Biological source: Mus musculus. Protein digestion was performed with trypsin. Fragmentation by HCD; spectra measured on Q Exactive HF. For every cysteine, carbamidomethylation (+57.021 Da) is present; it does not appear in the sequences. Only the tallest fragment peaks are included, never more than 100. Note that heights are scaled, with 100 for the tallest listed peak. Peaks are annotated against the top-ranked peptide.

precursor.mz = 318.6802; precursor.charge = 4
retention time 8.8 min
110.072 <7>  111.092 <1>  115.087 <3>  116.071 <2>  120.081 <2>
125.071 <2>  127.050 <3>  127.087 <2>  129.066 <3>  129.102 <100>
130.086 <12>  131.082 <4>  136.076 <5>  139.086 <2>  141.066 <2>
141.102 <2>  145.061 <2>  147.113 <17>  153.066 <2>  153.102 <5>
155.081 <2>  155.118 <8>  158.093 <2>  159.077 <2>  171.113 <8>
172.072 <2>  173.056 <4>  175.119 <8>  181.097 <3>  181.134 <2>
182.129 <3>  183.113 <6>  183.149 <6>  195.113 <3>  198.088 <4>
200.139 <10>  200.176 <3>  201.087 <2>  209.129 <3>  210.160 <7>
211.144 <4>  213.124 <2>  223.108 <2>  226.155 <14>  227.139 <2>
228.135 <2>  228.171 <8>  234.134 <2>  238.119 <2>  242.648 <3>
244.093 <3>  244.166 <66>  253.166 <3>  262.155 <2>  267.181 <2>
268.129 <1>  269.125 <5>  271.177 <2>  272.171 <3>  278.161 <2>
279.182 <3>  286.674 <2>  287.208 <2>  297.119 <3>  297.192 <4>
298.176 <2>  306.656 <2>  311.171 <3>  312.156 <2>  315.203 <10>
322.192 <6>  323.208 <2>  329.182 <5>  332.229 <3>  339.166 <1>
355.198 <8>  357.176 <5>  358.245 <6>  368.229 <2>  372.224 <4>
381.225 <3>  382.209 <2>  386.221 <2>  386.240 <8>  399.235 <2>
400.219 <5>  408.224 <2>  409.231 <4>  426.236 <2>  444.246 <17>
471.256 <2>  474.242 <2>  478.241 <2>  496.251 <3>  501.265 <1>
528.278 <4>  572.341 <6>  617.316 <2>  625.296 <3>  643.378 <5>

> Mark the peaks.
y1 +K at 147.113, y2 +P at 244.166, y4 +AE at 444.246, y5 +K at 572.341, y5++ at 286.674, y6 +A at 643.378, y6++ at 322.192, y8++ +GA at 386.221, b2 +KV at 228.171, b3 +S at 315.203, b4 +A at 386.240, b5 +D at 501.265, y1-H2O at 129.102, y1-NH3 at 130.086, y2-H2O at 226.155, y2-NH3 at 227.139, y3-H2O at 355.198, y4-H2O at 426.236, y5-NH3++ at 278.161, b2-H2O at 210.160, b2-NH3 at 211.144, b3-H2O at 297.192, b3-NH3 at 298.176, b4-H2O at 368.229, b7-NH3++ at 306.656, a2 at 200.176, a3 at 287.208, a4 at 358.245, ADG internal at 244.093, AAK internal at 271.177, KAE-H2O internal at 311.171, KAE internal at 329.182, AKAE internal at 400.219

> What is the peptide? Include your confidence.
KVSADGAAKAEPK
Match confidence: 0.99

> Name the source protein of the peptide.
Non-histone chromosomal protein HMG-14 (Hmgn1, P18608), residues 5 to 17.